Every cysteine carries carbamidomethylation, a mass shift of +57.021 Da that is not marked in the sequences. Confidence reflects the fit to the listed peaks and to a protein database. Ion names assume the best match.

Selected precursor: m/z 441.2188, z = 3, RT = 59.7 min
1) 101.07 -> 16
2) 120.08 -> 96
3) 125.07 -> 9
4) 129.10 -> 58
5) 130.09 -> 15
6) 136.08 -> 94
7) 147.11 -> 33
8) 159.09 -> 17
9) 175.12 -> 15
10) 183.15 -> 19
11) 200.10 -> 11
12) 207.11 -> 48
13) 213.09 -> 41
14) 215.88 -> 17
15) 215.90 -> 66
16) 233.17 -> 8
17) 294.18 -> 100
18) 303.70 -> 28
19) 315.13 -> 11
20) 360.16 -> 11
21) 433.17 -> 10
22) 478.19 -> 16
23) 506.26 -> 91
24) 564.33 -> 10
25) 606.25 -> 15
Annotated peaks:
a1: 101.07
imm. F: 120.08
y1-H2O: 129.10
y1-NH3: 130.09
imm. Y: 136.08
y1: 147.11
b2: 200.10
int PD: 213.09
y2: 294.18
b3: 315.13
int PDF: 360.16
b4: 478.19
y4: 506.26
b5: 606.25
Peptide matches:
- QADYQPLPDFK: 99%
Monoisotopic mass: 1320.6350 Da; Precursor mass error: -0.3 ppm; Matched intensity: 71%; Source protein: CppA family protein (IGS65_005875, A0AAX1K0A5); Location: 134-144; Protein's organism: Streptococcus mutans; Measured neutral mass: 1320.635 Da

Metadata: The biological material was derived from Streptococcus mutans serotype C. Protease used: trypsin. The instrument was Q Exactive HF.